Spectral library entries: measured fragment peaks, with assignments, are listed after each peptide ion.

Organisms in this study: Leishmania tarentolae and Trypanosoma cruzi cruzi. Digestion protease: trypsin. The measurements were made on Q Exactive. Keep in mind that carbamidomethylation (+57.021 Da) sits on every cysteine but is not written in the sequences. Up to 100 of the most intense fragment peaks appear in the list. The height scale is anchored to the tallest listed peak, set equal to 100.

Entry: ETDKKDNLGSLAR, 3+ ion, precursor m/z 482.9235
#1 102.055: 5 a1
#2 108.035: 4
#3 108.567: 4
#4 129.102: 16
#5 140.070: 10
#6 141.127: 11
#7 175.118: 17 y1
#8 185.092: 11
#9 195.076: 6
#10 213.087: 7 b2-H2O
#11 215.971: 4
#12 229.130: 5 y2-NH3
#13 250.519: 4
#14 341.159: 5
#15 350.170: 5 b6-H2O++
#16 359.240: 11 y3
#17 398.676: 5
#18 440.725: 6
#19 446.269: 28 y4
#20 449.735: 29
#21 470.915: 5
#22 471.244: 6
#23 476.920: 15 prec-H2O+++
#24 487.272: 6 y9++
#25 503.293: 100 y5
#26 527.343: 4
#27 608.835: 8 y11++
#28 616.379: 16 y6
#29 699.331: 8 b6-H2O
#30 845.441: 11 y8
#31 1297.631: 5
#32 1416.735: 5
Match probability: 0.99